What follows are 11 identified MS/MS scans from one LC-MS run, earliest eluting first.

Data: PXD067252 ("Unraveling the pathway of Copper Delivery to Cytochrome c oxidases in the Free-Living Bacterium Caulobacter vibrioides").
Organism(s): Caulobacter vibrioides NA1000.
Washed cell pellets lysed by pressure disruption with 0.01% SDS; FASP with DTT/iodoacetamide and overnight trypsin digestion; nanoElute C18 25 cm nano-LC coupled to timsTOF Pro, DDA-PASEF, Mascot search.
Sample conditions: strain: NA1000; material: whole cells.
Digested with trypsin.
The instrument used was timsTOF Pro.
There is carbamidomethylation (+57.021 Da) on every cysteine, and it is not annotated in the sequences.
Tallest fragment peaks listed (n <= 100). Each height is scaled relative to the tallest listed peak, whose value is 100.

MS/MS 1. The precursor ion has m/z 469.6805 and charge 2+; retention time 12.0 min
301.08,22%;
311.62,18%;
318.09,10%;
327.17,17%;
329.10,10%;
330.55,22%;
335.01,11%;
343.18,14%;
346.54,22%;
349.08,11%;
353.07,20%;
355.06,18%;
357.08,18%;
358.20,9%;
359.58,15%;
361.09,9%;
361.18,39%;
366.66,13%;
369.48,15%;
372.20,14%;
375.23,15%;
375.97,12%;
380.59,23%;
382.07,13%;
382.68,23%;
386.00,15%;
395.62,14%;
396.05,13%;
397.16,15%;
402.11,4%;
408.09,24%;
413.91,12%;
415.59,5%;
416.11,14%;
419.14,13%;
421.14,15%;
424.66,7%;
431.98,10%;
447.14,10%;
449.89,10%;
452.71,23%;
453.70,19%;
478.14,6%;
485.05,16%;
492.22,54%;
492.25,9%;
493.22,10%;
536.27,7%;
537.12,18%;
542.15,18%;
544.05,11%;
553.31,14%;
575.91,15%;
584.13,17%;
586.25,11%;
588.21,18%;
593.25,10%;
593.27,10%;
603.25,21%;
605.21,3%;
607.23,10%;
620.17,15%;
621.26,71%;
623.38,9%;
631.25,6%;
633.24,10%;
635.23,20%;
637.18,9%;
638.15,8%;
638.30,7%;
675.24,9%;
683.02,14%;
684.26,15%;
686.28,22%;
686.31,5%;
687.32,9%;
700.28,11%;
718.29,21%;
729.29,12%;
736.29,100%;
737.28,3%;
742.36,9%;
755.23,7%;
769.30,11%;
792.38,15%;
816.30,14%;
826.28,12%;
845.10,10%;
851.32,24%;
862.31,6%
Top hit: SDDEMEGR (0.99)
Precursor error: +1.8 ppm | Cleavages seen: 5 of 7 | Neutral mass: 937.346 Da
Explained peaks: 318.09 [b3+] | 343.18 [y3-H2O+] | 361.18 [y3+] | 419.14 [a4+] | 447.14 [b4+] | 492.22 [y4+] | 603.25 [y5-H2O+] | 621.26 [y5+] | 718.29 [y6-H2O+] | 736.29 [y6+] | 851.32 [y7+]

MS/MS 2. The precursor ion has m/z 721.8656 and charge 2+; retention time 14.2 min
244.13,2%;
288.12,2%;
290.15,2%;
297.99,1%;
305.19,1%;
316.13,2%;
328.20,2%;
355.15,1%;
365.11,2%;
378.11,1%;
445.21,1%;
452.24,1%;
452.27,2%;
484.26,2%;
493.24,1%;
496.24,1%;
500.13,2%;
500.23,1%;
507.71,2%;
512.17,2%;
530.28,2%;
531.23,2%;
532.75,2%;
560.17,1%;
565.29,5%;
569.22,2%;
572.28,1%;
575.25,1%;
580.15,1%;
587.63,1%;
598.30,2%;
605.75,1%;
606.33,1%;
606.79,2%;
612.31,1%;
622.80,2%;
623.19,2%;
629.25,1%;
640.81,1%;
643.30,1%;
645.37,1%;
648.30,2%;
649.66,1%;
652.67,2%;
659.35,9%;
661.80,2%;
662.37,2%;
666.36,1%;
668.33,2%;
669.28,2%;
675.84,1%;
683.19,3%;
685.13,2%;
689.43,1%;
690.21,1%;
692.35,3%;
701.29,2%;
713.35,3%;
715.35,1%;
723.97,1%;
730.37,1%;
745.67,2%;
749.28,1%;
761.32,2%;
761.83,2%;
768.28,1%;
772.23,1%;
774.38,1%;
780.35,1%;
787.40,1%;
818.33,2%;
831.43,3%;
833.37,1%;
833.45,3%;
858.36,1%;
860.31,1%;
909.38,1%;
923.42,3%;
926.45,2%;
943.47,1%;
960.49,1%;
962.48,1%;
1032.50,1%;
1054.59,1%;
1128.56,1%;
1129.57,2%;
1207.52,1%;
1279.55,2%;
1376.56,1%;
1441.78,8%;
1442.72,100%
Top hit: KDAPAETAPASASAR (0.90)
Precursor error: +0.4 ppm | Cleavages seen: 6 of 14 | Neutral mass: 1441.717 Da
Explained peaks: 244.13 [b2+] | 612.31 [b6+] | 659.35 [y7+] | 713.35 [b7+] | 831.43 [y9+] | 960.49 [y10+] | 1128.56 [y12+] | 1442.72 [p+]

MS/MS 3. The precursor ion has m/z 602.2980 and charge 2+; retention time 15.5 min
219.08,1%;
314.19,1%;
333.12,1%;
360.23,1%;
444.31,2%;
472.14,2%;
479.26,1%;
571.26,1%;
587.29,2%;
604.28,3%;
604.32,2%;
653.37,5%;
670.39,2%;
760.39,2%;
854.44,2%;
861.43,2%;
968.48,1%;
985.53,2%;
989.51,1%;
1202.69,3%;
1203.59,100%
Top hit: SMNSNPELRR (0.90)
Precursor error: -1.0 ppm | Cleavages seen: 4 of 9 | Neutral mass: 1202.581 Da
Explained peaks: 219.08 [b2+] | 314.19 [y2-NH3+] | 333.12 [b3+] | 444.31 [y3+] | 653.37 [y5-NH3+] | 670.39 [y5+] | 854.44 [y7-NH3+] | 968.48 [y8-NH3+] | 985.53 [y8+] | 1203.59 [p+]

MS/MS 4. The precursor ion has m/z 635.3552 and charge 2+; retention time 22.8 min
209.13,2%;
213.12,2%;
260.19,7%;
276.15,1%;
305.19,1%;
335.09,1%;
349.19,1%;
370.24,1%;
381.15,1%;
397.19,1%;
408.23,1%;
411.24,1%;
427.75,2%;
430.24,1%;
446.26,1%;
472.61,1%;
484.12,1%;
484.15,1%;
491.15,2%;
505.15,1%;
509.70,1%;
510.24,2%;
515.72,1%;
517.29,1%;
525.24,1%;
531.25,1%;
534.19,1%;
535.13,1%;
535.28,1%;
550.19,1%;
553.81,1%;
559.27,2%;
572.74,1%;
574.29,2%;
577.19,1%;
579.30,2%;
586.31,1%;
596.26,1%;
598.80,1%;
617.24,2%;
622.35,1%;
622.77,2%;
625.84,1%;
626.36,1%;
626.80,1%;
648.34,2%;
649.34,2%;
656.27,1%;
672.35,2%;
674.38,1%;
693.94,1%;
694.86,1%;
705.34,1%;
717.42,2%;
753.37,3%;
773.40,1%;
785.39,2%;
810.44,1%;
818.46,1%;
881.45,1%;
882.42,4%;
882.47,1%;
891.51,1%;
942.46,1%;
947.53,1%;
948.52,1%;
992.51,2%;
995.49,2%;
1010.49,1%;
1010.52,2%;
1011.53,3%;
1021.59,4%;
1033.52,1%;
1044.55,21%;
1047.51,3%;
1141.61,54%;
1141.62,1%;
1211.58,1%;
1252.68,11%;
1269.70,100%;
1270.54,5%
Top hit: KPPETLSGAELK (0.99)
Precursor error: -1.4 ppm | Cleavages seen: 7 of 11 | Neutral mass: 1268.696 Da
Explained peaks: 209.13 [b2-NH3+] | 260.19 [y2+] | 305.19 [b3-H2O+] | 517.29 [y5+] | 535.28 [b5-H2O+] | 649.34 [b6-NH3+] | 717.42 [y7+] | 810.44 [b8+] | 818.46 [y8+] | 992.51 [b10-H2O+] | 1010.52 [b10+] | 1044.55 [y10+] | 1141.61 [y11+] | 1269.70 [p+]

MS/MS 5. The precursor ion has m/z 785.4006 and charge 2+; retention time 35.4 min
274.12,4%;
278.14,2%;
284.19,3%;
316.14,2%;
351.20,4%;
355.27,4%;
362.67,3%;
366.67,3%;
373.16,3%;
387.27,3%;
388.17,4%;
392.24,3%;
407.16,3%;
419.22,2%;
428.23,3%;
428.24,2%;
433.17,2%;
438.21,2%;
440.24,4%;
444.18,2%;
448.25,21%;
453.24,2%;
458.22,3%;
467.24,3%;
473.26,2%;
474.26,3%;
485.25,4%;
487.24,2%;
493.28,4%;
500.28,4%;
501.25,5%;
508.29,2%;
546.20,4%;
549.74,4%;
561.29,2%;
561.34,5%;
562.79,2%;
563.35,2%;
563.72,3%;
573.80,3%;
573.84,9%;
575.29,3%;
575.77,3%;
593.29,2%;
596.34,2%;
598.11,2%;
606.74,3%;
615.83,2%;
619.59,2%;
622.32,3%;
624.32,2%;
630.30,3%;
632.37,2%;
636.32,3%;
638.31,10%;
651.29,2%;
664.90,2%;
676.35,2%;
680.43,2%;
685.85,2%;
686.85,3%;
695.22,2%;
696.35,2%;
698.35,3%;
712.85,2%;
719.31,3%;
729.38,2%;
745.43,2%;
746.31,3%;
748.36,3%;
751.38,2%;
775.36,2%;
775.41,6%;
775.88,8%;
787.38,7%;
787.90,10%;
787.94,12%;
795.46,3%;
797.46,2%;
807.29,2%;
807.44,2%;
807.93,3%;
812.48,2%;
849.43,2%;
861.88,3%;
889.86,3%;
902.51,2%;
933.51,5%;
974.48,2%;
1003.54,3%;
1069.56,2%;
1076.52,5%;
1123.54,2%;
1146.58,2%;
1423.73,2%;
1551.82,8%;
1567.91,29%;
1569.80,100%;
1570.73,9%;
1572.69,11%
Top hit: CINIHHSFLPGFK (0.90)
Precursor error: -3.5 ppm | Cleavages seen: 8 of 12 | Neutral mass: 1568.787 Da
Explained peaks: 274.12 [b2+] | 351.20 [y3+] | 388.17 [b3+] | 448.25 [y4+] | 501.25 [b4+] | 561.34 [y5+] | 630.30 [b11-NH3++] | 638.31 [b5+] | 775.36 [b6+] | 1069.56 [y9+] | 1569.80 [p+]

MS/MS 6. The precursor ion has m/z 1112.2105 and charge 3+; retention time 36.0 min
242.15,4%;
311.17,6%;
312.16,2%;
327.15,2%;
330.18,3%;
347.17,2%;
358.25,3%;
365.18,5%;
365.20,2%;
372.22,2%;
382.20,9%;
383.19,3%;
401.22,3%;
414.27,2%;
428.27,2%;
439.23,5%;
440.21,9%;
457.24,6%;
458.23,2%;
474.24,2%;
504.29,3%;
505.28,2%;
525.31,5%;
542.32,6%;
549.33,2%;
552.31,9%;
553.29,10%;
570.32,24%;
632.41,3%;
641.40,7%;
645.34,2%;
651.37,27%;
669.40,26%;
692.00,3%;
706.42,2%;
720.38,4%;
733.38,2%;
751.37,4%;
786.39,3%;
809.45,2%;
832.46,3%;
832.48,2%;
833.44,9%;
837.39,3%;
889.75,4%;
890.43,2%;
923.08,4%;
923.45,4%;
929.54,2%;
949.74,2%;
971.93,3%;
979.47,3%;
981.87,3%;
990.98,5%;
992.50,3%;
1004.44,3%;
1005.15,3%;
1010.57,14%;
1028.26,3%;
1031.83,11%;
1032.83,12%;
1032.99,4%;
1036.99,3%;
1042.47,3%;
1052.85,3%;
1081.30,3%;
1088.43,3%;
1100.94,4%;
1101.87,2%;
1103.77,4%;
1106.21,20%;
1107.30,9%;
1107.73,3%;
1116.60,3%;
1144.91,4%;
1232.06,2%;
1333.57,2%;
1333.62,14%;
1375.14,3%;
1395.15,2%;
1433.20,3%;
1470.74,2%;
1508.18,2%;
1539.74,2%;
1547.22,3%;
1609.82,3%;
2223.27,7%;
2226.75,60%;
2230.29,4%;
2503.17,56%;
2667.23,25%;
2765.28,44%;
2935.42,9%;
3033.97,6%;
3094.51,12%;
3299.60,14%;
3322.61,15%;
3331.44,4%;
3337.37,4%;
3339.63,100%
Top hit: QLSAGIVYPNGYQSHAFTETCPGHSTLLTGK (0.90)
Precursor error: +0.3 ppm | Cleavages seen: 9 of 30 | Neutral mass: 3333.610 Da
Explained peaks: 242.15 [b2+] | 311.17 [b3-H2O+] | 312.16 [b3-NH3+] | 382.20 [b4-H2O+] | 383.19 [b4-NH3+] | 439.23 [b5-H2O+] | 440.21 [b5-NH3+] | 457.24 [b5+] | 552.31 [b6-H2O+] | 553.29 [b6-NH3+] | 570.32 [b6+] | 632.41 [y6+] | 641.40 [a7+] | 669.40 [b7+] | 751.37 [y14++] | 832.46 [b8+] | 1010.57 [y10+] | 1031.83 [y29+++] | 1106.21 [p-H2O+++] | 1333.62 [y24++] | 1547.22 [y29++] | 2503.17 [y23+] | 2765.28 [y25+] | 2935.42 [y27+]

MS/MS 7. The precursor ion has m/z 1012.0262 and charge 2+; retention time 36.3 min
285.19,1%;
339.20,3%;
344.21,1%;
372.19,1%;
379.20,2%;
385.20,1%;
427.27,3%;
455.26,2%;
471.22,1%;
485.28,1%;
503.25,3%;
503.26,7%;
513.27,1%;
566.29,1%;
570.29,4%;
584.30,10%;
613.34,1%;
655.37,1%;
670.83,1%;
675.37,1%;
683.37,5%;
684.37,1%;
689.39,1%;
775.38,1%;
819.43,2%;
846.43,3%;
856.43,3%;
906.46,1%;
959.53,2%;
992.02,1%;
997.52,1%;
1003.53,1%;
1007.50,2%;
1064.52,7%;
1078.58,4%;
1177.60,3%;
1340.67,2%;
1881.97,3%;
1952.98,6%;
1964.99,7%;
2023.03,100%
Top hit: AAGIAAEVYLGTSGMKPQMK (0.90)
Precursor error: +5.0 ppm | Cleavages seen: 9 of 19 | Neutral mass: 2022.038 Da
Explained peaks: 385.20 [internal IAAE] | 427.27 [a6+] | 455.26 [b6+] | 503.26 [y4+] | 566.29 [b7-H2O+] | 584.30 [b7+] | 655.37 [a8+] | 670.83 [y12++] | 683.37 [b8+] | 819.43 [y7+] | 846.43 [b9+] | 906.46 [y8+] | 959.53 [b10+] | 1003.53 [p-NH3++] | 1007.50 [y9+] | 1064.52 [y10+] | 1177.60 [y11+] | 1340.67 [y12+] | 2023.03 [p+]

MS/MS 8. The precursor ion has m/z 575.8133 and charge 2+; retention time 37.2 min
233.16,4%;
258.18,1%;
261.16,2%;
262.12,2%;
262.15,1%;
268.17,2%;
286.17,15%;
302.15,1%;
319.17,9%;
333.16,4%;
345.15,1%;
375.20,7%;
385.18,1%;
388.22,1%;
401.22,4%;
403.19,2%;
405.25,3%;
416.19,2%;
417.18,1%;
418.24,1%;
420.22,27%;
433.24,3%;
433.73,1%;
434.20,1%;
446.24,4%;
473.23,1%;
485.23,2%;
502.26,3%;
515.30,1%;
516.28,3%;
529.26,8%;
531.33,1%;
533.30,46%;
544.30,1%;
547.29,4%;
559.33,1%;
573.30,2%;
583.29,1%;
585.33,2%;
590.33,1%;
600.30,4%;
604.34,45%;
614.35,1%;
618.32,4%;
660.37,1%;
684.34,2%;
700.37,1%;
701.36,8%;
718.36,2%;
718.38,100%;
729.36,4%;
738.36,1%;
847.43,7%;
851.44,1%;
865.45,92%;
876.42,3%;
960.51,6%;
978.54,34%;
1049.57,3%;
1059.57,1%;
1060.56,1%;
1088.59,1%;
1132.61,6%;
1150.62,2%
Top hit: TALFNALTGSR (0.99)
Precursor error: -1.9 ppm | Cleavages seen: 9 of 10 | Neutral mass: 1149.612 Da
Explained peaks: 233.16 [internal LF-CO] | 258.18 [a3+] | 261.16 [internal LF] | 262.12 [internal FN] | 262.15 [y2+] | 268.17 [b3-H2O+] | 286.17 [b3+] | 302.15 [y3-NH3+] | 319.17 [y3+] | 333.16 [internal FNA] | 375.20 [internal LFN] | 403.19 [y4-NH3+] | 405.25 [a4+] | 420.22 [y4+] | 433.24 [b4+] | 446.24 [internal ALFN] | 515.30 [y5-H2O+] | 516.28 [y5-NH3+] | 533.30 [y5+] | 547.29 [b5+] | 590.33 [a6+] | 604.34 [y6+] | 618.32 [b6+] | 700.37 [y7-H2O+] | 701.36 [y7-NH3+] | 718.38 [y7+] | 865.45 [y8+] | 978.54 [y9+] | 1049.57 [y10+] | 1150.62 [p+]

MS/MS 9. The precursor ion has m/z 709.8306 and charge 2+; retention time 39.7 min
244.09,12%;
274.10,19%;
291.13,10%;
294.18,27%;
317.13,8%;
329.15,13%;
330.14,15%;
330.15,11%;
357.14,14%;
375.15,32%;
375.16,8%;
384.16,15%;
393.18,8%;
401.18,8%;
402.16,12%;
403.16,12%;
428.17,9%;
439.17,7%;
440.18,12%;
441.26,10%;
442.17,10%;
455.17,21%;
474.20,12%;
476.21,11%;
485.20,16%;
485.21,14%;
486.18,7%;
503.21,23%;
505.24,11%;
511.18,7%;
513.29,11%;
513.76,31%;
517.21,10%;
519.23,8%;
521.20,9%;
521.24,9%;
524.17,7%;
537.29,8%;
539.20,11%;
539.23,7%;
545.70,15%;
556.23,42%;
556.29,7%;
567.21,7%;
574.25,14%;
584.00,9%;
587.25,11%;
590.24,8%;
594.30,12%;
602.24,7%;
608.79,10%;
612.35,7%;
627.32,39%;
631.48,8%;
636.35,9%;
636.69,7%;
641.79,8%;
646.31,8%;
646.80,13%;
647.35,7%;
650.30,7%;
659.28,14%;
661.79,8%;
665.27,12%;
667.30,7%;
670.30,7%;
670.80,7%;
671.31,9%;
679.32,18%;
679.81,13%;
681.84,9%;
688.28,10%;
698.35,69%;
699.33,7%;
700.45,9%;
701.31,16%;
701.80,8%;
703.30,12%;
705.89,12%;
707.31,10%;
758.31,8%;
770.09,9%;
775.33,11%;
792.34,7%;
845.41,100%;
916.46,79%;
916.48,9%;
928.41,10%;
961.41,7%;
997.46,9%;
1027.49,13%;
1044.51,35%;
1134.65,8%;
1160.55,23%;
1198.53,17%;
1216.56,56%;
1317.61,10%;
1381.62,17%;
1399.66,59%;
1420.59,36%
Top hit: TTGDQAFADAFFK (0.99)
Precursor error: -3.3 ppm | Cleavages seen: 9 of 12 | Neutral mass: 1417.647 Da
Explained peaks: 244.09 [internal DQ] | 294.18 [y2+] | 357.14 [b4-H2O+] | 375.15 [b4+] | 402.16 [internal TGDQ] | 441.26 [y3+] | 485.20 [b5-H2O+] | 486.18 [b5-NH3+] | 503.21 [b5+] | 513.76 [y9-H2O++] | 556.23 [b6-H2O+] | 574.25 [b6+] | 608.79 [y11++] | 627.32 [y5+] | 650.30 [y12-H2O++] | 698.35 [y6+] | 701.31 [p-NH3++] | 703.30 [b7-H2O+] | 775.33 [b8-NH3+] | 792.34 [b8+] | 845.41 [y7+] | 916.46 [y8+] | 1027.49 [y9-NH3+] | 1044.51 [y9+] | 1198.53 [y11-H2O+] | 1216.56 [y11+] | 1317.61 [y12+]

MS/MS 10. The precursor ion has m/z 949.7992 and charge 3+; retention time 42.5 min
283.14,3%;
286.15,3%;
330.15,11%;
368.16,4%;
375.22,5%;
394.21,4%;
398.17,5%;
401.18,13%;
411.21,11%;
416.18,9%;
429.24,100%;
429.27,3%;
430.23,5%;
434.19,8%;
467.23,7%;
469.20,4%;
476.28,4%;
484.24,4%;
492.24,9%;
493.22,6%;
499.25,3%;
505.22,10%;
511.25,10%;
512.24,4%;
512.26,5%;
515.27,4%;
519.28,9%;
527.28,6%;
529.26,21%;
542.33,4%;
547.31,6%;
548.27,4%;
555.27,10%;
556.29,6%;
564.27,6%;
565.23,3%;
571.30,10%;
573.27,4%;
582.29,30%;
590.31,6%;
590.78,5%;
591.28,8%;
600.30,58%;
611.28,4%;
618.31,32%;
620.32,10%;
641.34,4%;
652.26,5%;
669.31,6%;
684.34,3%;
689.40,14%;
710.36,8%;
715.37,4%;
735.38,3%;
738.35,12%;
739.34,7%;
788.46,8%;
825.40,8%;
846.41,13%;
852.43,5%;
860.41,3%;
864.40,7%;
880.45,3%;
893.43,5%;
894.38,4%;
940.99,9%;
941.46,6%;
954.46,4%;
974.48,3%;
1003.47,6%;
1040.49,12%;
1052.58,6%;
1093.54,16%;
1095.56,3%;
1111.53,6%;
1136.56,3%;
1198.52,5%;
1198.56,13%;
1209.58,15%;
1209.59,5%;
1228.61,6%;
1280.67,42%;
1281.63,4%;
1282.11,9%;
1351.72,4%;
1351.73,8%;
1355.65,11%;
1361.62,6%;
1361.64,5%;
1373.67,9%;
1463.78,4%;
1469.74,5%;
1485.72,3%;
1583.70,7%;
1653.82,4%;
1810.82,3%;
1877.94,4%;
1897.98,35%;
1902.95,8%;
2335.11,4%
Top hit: VWDINGGSLTTTAGLYSASQDYATDLK (0.90)
Precursor error: +5.2 ppm | Cleavages seen: 12 of 26 | Neutral mass: 2846.376 Da
Explained peaks: 286.15 [b2+] | 375.22 [y3+] | 401.18 [b3+] | 476.28 [y4+] | 512.24 [y9-NH3++] | 547.31 [y5+] | 590.78 [y11-H2O++] | 591.28 [y11-NH3++] | 611.28 [b5-NH3+] | 710.36 [y6+] | 825.40 [y7+] | 1040.49 [y9+] | 1093.54 [y10-H2O+] | 1111.53 [y10+] | 1198.56 [y11+] | 1228.61 [b12-NH3+] | 1281.63 [y25++] | 1355.65 [b14-H2O+] | 1361.62 [y12+] | 1373.67 [b14+] | 1469.74 [b15-NH3+]
Probably co-isolated: STSGTLAPMTYVFIPANK, charge 2, m/z 949.49; its peaks: 429.24 [y4+] | 434.19 [b5+] | 542.33 [y5+] | 618.31 [b7+] | 689.40 [y6+] | 788.46 [y7+] | 846.41 [b9+] | 1052.58 [y9+] | 1209.58 [b12+] | 1280.67 [y11+]

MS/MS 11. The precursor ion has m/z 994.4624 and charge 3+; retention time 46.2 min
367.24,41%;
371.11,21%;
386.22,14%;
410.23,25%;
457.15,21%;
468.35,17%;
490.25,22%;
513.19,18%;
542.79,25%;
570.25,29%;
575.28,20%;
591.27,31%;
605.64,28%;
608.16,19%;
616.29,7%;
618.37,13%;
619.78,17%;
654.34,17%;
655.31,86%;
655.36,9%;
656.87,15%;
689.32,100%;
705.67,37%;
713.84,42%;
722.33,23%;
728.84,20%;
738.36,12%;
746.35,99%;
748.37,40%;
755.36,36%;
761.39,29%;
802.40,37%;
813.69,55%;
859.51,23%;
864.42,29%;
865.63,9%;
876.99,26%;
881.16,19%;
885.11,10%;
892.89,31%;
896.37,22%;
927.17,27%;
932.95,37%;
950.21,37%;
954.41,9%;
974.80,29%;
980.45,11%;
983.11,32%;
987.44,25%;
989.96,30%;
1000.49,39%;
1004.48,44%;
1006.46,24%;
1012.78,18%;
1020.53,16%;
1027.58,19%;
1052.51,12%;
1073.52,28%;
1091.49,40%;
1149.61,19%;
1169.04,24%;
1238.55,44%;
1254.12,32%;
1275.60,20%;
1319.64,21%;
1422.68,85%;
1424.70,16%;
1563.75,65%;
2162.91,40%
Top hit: DAHPMAVMTGAVGALSAFYSDSINVDDAR (0.90)
Precursor error: -1.4 ppm | Cleavages seen: 12 of 28 | Neutral mass: 2980.365 Da
Explained peaks: 513.19 [internal FYSD] | 575.28 [y5+] | 591.27 [b12++] | 619.78 [b13++] | 655.31 [b14++] | 689.32 [y6+] | 722.33 [b7+] | 746.35 [b16-H2O++] | 755.36 [b16++] | 802.40 [y7+] | 864.42 [b18++] | 954.41 [b9+] | 980.45 [b20-H2O++] | 987.44 [y9-NH3+] | 1091.49 [y10+] | 1238.55 [b13+] | 1422.68 [b15+]